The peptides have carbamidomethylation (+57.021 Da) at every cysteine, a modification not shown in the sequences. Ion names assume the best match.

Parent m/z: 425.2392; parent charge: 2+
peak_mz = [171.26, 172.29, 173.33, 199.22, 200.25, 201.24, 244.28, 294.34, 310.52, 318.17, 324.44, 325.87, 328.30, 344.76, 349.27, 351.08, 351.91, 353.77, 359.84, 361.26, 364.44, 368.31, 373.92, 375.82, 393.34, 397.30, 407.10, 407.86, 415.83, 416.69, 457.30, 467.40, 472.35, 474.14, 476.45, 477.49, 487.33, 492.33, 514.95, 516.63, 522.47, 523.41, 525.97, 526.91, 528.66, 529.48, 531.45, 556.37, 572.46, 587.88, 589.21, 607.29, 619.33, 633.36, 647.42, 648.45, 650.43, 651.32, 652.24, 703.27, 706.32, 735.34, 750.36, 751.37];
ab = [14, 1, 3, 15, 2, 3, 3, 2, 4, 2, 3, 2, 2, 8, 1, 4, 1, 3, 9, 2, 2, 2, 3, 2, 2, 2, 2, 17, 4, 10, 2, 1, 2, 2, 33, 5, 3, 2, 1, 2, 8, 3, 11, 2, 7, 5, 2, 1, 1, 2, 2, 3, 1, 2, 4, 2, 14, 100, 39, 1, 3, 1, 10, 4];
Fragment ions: 522.47 = y4, 651.32 = y5, 750.36 = y6, 199.22 = b2, 171.26 = a2, 523.41 = y4 13C, 652.24 = y5 13C, 751.37 = y6 13C
Rank 1: VVEEVFK
Confidence: 0.98
Not ruled out: -
Modified residues: none
Theoretical neutral mass: 848.4644 Da
Mass error: -0.6 ppm
Explained intensity: 47%
Protein's organism: Chlamydomonas reinhardtii
Neutral mass: 848.464 Da
Order not fixed by the main ion series: E4-K7

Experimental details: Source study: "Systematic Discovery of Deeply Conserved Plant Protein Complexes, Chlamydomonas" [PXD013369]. The sample was prepared from Chlamydomonas reinhardtii. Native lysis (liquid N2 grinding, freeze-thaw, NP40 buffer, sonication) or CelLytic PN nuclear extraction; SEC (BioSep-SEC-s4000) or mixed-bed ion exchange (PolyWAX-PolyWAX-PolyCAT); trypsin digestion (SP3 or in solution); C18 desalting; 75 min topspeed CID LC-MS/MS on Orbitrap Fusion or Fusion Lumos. The sample: run type: fraction series; material: whole cells; fraction: 50. Cleaved with trypsin. Fragmentation was carried out by CID. Fragments were measured at unit resolution, so match them within 0.5 m/z.